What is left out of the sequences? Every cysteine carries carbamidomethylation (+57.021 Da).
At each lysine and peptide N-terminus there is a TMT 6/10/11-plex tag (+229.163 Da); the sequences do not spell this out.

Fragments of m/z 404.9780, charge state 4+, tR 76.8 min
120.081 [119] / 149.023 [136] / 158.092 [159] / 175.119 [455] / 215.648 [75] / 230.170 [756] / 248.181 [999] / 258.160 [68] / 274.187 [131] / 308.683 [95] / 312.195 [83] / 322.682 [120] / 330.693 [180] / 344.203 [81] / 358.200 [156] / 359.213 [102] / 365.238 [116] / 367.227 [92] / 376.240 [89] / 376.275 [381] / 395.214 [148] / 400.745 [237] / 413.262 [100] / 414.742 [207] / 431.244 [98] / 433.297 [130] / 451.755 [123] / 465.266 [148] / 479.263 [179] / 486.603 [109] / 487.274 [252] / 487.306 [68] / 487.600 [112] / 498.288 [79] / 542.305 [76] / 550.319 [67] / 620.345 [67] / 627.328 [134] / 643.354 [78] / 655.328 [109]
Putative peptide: EREALETERVR
Match confidence: very high
Competing matches: -
Modified residues: only the fixed ones
Calculated mass: 1615.8845 Da
Error: -1.0 ppm
Share of listed intensity explained: 52%
Bond coverage: 9 of 10
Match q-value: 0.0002
Protein's organism: Homo sapiens
Observed mass: 1615.883 Da
Order taken from the database: T7-E8
Fragment annotation:
y1: 175.12
y2: 274.19
y3^2+: 215.65
y5^2+: 330.69
y6^2+: 395.21
y7^2+: 451.76
y8^2+: 487.27
b1: 359.21
b2^2+: 258.16
b3^2+: 322.68
b4^2+: 358.20
b5^2+: 414.74
b6^2+: 479.26
y1-17: 158.09
y3-17: 413.26
y4-17: 542.31
y5-17: 643.35
b2-17: 498.29
b3-17: 627.33
intact tag: 230.17

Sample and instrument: The sample was sourced from Homo sapiens. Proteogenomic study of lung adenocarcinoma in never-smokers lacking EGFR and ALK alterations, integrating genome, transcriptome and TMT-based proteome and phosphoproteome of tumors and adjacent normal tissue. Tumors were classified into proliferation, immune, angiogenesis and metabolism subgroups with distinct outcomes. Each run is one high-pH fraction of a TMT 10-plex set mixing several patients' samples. The sample: material: lung tissue; clinical group: never-smoker lung adenocarcinoma without EGFR or ALK alteration; extract: tryptic peptides, high-pH reversed-phase fraction, global proteome; fraction: 1. Protease for the digest: trypsin. Setup: Q Exactive, HCD.